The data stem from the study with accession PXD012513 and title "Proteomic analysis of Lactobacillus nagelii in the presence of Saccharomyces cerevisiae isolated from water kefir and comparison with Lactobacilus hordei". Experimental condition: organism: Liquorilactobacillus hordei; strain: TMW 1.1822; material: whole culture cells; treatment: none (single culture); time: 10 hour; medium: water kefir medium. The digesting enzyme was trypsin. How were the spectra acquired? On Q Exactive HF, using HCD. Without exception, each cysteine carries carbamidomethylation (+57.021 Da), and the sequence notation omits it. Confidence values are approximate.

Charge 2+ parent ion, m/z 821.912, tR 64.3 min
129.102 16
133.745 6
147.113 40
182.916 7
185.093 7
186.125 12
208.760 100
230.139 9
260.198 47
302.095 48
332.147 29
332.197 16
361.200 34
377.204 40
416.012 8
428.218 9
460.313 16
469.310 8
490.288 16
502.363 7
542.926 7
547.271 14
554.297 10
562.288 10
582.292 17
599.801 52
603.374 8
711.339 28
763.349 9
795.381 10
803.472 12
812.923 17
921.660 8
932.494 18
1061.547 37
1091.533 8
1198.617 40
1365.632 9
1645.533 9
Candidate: TTELHEIDEDTVLK
Conf.: almost certain
Elemental formula: C70H115N17O28
Calculated mass: 1641.8097 Da
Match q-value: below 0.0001
Protein match: Ribonuclease J (rnj, A0A3S6QPX3)
Location: 118-131
Observed mass: 1641.809 Da
Order taken from the database: T1-E3, I7-D10, T11-V12
Fragment matches: 129.102 [y1-H2O], 147.113 [y1], 185.093 [b2-H2O], 260.198 [y2], 332.147 [b3], 460.313 [y4], 554.297 [a5], 582.292 [b5], 599.801 [y10++], 711.339 [b6], 812.923 [p-H2O++], 932.494 [y8], 1061.547 [y9], 1198.617 [y10], 1365.632 [b12-H2O]